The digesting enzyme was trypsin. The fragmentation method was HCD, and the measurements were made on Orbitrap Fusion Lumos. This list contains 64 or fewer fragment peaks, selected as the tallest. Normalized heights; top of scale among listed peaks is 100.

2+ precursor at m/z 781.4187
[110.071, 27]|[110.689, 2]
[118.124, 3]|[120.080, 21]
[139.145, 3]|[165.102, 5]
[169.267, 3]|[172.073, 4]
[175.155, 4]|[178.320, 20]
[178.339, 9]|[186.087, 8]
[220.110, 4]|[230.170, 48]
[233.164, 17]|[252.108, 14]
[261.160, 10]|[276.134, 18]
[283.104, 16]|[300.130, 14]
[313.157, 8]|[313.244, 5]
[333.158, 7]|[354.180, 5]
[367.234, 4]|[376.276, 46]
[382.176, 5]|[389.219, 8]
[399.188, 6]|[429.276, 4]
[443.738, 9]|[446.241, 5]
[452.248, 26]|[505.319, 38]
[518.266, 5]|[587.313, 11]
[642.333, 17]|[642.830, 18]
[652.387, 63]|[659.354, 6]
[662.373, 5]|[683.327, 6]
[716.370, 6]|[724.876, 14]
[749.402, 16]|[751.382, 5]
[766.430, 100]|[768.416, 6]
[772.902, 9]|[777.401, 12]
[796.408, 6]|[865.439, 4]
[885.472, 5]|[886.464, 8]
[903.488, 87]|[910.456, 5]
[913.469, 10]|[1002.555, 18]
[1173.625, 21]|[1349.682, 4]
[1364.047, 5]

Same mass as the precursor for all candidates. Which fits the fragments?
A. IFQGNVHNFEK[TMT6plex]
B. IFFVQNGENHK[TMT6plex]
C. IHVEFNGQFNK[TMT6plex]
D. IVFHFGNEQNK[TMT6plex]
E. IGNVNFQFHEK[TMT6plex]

Answer A: IFQGNVHNFEK[TMT6plex].

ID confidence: confident
Peak assignments: 766.430 -> y4; 903.488 -> y5; 652.387 -> y3; 230.170 -> intact tag; 376.276 -> y1; 505.319 -> y2; 110.071 -> immonium H; 452.248 -> y5++; 120.080 -> immonium F; 1173.625 -> y8; 642.830 -> y9-NH3++; 1002.555 -> y6; 276.134 -> internal FQ; 233.164 -> a2; 642.333 -> b6-NH3; 749.402 -> y4-NH3; 252.108 -> internal HN; 724.876 -> y10++; 300.130 -> internal QGN; 587.313 -> y8++; 261.160 -> b2; 772.902 -> precursor-NH3++; 443.738 -> y5-NH3++; 186.087 -> internal QG; 886.464 -> y5-NH3; 389.219 -> b3; 333.158 -> internal FQG; 768.416 -> a7; 659.354 -> b6; 716.370 -> y10-NH3++; 796.408 -> b7; 910.456 -> b8; 446.241 -> b4; 885.472 -> y5-H2O; 172.073 -> internal GN